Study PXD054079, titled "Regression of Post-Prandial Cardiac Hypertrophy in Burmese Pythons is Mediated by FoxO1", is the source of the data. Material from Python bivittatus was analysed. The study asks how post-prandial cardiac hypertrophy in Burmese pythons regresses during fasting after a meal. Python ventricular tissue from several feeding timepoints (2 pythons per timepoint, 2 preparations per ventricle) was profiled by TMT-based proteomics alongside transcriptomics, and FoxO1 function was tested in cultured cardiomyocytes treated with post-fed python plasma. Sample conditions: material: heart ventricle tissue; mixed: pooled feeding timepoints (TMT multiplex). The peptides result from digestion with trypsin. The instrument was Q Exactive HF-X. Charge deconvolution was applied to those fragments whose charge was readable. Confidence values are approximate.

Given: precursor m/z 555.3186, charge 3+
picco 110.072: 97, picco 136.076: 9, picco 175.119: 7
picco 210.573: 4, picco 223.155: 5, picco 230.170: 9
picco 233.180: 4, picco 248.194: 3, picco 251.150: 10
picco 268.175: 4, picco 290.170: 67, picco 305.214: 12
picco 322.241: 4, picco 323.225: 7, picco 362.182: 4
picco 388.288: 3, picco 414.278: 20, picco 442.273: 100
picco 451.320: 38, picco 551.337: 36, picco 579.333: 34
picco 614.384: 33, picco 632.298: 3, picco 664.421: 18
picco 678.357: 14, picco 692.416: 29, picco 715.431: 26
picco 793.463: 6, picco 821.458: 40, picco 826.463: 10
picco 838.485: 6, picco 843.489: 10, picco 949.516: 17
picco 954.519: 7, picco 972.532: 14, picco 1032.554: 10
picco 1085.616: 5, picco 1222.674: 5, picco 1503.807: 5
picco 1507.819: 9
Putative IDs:
- (tmtpro)-HHLEQTYK(tmtpro) (confidence 0.99)
Mods: a TMTpro tag on the N-terminus and a TMTpro tag on K8 | Chemical formula: C63[13C]14H120N16[15N]4O20 | Calculated mass: 1662.9339 Da | Mass error: +0.1 ppm | Share of listed intensity explained: 88% | Backbone bonds with an ion: 7 of 7 | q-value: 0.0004 | Observed mass: 1662.934 Da | Order not fixed by the main ion series: none
Ions assigned:
- b1, 442.273
- imm(H), 110.072
- b2++, 290.170
- b4, 821.458
- y1, 451.320
- a2, 551.337
- b2, 579.333
- y2, 614.384
- b3, 692.416
- y3, 715.431
- a1, 414.278
- a3, 664.421
- b5, 949.516
- y5, 972.532
- intact tag, 305.214
- b6-H2O, 1032.554
- y4, 843.489
- internal-HL, 251.150
- y4-NH3, 826.463
- imm(Y), 136.076
- y5-H2O, 954.519
- a4, 793.463
- internal-HL-CO, 223.155
- y6, 1085.616
- y7, 1222.674